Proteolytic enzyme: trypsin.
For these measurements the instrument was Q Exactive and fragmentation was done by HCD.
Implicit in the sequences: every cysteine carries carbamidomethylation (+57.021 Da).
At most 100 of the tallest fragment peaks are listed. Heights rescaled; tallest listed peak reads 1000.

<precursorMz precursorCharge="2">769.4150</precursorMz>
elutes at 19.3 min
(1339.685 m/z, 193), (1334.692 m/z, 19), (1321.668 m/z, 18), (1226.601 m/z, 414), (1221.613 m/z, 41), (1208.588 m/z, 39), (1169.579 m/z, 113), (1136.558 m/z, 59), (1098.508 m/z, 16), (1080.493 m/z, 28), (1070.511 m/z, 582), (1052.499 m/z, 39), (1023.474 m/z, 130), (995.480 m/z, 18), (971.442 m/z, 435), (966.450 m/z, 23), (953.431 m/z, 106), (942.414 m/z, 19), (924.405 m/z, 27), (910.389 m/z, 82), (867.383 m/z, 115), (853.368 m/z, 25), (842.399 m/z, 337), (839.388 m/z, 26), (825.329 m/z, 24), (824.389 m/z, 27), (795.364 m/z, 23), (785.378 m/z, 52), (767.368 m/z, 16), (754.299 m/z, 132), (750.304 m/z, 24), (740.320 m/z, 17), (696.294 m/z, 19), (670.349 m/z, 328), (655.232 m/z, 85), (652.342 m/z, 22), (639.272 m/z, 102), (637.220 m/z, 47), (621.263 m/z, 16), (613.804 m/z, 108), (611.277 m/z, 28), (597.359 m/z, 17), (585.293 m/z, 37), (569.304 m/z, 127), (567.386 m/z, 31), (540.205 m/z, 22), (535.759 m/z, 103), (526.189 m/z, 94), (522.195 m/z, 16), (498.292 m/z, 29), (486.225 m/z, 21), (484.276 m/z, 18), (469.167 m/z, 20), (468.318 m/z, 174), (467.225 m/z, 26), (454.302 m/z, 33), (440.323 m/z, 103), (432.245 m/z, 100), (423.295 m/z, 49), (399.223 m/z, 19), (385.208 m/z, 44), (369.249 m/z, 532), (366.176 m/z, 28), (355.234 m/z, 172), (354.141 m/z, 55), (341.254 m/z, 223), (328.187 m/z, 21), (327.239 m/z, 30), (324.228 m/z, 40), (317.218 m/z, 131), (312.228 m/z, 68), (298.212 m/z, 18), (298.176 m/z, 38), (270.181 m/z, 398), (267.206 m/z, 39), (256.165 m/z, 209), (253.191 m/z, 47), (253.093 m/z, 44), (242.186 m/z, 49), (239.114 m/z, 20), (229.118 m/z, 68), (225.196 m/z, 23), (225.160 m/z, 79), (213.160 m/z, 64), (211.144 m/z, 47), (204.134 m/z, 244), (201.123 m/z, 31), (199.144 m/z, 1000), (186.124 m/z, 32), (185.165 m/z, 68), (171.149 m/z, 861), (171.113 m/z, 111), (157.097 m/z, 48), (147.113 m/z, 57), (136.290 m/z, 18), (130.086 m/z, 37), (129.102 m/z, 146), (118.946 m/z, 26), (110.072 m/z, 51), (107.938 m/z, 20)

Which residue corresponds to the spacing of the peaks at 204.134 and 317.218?
The gap amounts to 113.084; the matching residue is leucine or isoleucine (L/I) at residue mass 113.084.

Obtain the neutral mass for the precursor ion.
Evaluating 2 × (m/z − 1.00728) gives 1536.815 Da.

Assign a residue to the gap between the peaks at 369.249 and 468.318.
Peak-to-peak difference 99.069; matches valine (V), residue mass 99.068.

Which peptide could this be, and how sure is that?
VVIGVVEGDTHDIGK
Match confidence: 99%

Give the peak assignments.
  199.144 b2
  171.149 a2
  1070.511 y10
  369.249 b4
  971.442 y9
  1226.601 y12
  270.181 internal VIG
  842.399 y8
  670.349 y6
  204.134 y2
  341.254 a4
  256.165 internal GVV
  1339.685 y13
  468.318 b5
  129.102 y1-H2O
  317.218 y3
  569.304 y5
  1169.579 y11
  171.113 internal IG
  613.804 y12++
  953.431 y9-H2O
  535.759 y10++
  440.323 a5
  432.245 y4
  229.118 internal VE
  185.165 internal VI-CO
  312.228 b3
  213.160 internal VI
  147.113 y1
  354.141 internal DTH
  785.378 y7
  110.072 H immonium
  157.097 internal GV
  385.208 internal GVVE
  253.093 internal HD
  1221.613 b12
  1208.588 y12-H2O
  1052.499 y10-H2O
  585.293 y11++
  130.086 y1-NH3
  186.124 y2-H2O
  567.386 b6
  201.123 internal VE-CO
  366.176 internal HDI
  824.389 y8-H2O
  467.225 internal THDI
  652.342 y6-H2O
  328.187 internal VVE
  486.225 y9++
  469.167 internal DTHD
  239.114 internal TH
  1334.692 b13
  1321.668 y13-H2O
  767.368 y7-H2O

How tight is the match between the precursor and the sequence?
The calculated m/z comes out at 769.4147, for an error of +0.4 ppm.

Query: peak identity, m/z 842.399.
m/z: 842.399 | Ion: y8 | Description: the last 8 residues (GDTHDIGK), charge 1+